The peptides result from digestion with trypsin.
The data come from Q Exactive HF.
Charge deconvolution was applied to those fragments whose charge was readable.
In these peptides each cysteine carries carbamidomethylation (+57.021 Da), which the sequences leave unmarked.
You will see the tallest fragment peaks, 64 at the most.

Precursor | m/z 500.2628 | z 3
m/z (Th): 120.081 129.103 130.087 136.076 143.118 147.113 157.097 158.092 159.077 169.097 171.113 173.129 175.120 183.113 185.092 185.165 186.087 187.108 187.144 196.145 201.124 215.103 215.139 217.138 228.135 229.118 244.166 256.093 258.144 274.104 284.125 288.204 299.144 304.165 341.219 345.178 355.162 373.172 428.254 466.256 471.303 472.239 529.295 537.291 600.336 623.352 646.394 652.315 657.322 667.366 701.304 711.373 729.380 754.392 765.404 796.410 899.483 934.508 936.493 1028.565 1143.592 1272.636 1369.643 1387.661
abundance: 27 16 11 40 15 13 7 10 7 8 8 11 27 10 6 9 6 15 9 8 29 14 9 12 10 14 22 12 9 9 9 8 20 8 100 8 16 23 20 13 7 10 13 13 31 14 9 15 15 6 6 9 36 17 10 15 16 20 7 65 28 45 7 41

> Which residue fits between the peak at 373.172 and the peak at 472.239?
The gap is 99.067, which matches valine (V), residue mass 99.068.

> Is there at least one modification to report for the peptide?
Modifications to report: none.

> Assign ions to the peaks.
y1+ 147.113
y2+ 244.166
y3+ 341.219
y3++ 171.113
y4+ 428.254
y5+ 529.295
y6+ 600.336
y7+ 729.380
y9+ 899.483
b2+ 215.103
b4+ 373.172
b5+ 472.239
b7+ 657.322
y1-H2O+ 129.103
y1-NH3+ 130.087
y7-H2O+ 711.373
b3-H2O+ 284.125
b4-H2O+ 355.162
a2+ 187.108
a4+ 345.178
DSA-H2O internal 256.093
SAV internal 258.144
DSA internal 274.104

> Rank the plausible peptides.
VDSAVQGLEATSPPK (99%)

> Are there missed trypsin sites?
Zero.

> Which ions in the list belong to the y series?
y1, y2, y3, y4, y5, y6, y7 and y9.

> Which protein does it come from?
Uncharacterized protein (SMACR_00711, A0A8S8ZSX0), residues 9 to 23.